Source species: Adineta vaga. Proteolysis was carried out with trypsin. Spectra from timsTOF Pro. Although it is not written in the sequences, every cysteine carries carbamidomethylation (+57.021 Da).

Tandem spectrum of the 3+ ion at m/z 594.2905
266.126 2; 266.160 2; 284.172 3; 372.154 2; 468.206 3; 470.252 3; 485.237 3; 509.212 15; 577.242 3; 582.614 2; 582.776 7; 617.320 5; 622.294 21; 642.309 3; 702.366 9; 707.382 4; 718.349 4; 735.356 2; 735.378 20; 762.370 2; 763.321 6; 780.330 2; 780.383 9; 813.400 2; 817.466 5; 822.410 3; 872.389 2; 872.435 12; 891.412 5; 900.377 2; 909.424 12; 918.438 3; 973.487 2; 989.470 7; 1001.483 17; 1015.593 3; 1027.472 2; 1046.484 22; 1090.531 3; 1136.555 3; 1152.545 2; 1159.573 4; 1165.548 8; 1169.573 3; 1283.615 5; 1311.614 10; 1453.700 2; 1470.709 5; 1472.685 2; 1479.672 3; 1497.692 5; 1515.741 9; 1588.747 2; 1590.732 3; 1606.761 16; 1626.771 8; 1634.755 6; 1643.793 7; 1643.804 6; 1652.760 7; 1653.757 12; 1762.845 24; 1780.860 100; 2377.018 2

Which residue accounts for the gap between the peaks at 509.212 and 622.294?
The gap is 113.082, which matches leucine or isoleucine (L/I), residue mass 113.084.

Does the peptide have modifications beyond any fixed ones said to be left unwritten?
No, none.

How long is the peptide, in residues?
13 amino acid residues.

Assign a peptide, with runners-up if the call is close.
HQNEIIHEYFWHK 99%

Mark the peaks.
precursor at 1780.86; y7 at 1046.48; b5 at 622.29; b6 at 735.38; b8 at 1001.48; a12 at 1606.76; b4 at 509.21; y6 at 909.42; b7 at 872.44; b10 at 1311.61; y5 at 780.38; y11 at 1515.74; y12-NH3 at 1626.77; b9++ at 582.78; y12 at 1643.79; b12 at 1634.76; a10 at 1283.62; b11 at 1497.69; y4 at 617.32; y6-H2O at 891.41; y8 at 1159.57; a6 at 707.38; b6-NH3 at 718.35; y3 at 470.25; y2 at 284.17; int HEYF at 577.24; b11-H2O at 1479.67; y12++ at 822.41; int QNEI at 485.24; b2 at 266.13; y12-H2O++ at 813.40; int QNE at 372.15; y2-H2O at 266.16; a8 at 973.49

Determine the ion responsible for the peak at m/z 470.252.
m/z 470.252: y3, the last 3 residues (WHK), charge 1+.

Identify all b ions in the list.
b2, b4, b5, b6, b7, b8, b9, b10, b11 and b12.

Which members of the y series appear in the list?
y2, y3, y4, y5, y6, y7, y8, y11 and y12.